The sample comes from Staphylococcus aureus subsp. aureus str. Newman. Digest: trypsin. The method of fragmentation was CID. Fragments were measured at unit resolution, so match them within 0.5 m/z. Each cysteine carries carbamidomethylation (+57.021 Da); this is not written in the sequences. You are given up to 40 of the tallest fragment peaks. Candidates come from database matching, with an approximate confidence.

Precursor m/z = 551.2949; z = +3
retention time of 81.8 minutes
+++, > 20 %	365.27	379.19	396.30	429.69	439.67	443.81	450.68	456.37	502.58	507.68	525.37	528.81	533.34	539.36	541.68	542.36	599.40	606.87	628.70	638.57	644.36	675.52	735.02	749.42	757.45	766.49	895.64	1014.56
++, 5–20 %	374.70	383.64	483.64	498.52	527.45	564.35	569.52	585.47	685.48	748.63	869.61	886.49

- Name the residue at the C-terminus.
  Lysine [K].

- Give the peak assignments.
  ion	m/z
y3	396.30
y4	525.37
y5	638.57
y6	766.49
y6 2+	383.64
y7	895.64
b5	644.36
b6	757.45
b6 2+	379.19
b7	886.49
b7 2+	443.81
b8	1014.56
b8 2+	507.68
b9 2+	564.35
b10 2+	628.70
b11 2+	685.48
b12 2+	749.42

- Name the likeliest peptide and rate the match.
  CK[+8.0142]EFALEQIELQK[+8.0142]
ID confidence: confident
Other candidates: nothing close

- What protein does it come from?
  Isoleucine--tRNA ligase (ileS, A6QG93), residues 124 to 136.

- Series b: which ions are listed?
  b5, b6, b7, b8, b9, b10, b11 and b12.